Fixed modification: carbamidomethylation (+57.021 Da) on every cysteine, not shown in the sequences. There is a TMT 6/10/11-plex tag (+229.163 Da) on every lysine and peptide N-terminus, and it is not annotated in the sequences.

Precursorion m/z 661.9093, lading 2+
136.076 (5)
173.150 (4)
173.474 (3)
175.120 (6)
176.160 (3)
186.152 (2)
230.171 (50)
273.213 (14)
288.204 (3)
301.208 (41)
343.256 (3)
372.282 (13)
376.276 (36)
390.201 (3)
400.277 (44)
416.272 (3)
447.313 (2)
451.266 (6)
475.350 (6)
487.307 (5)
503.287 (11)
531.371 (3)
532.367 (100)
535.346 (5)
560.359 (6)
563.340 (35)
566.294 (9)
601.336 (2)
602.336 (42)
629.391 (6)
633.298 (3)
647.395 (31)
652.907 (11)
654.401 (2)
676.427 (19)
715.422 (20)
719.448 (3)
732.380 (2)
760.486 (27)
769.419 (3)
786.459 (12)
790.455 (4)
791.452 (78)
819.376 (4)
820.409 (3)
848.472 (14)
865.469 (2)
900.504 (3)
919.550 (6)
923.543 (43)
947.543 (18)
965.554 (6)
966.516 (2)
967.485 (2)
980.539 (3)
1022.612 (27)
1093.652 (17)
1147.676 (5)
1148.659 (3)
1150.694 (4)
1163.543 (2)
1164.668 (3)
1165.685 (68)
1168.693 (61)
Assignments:
y1: 376.276
y2: 475.350
y3: 532.367
y4: 647.395
y5: 760.486
y6: 923.543
y7: 1022.612
b1: 301.208
b2: 400.277
b3: 563.340
b4: 676.427
b5: 791.452
b6: 848.472
b7: 947.543
a1: 273.213
a2: 372.282
a3: 535.346
a7: 919.550
precursor-H2O 2+: 652.907
immonium Y: 136.076
cleaved tag: 230.171
Best candidate: AVYLDGVK - 0.99
Precursor error: +2.2 ppm | Intensity explained: 63% | Backbone bonds with an ion: 7 of 7 | Measured neutral mass: 1321.804 Da | Stretches of unproven order: none

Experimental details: Derived from Chlamydomonas reinhardtii. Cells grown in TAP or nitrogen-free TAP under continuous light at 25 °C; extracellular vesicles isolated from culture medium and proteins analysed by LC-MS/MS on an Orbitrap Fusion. Experimental condition: material: extracellular vesicles from culture medium. Digestion: trypsin. Instrument: Orbitrap Fusion, HCD.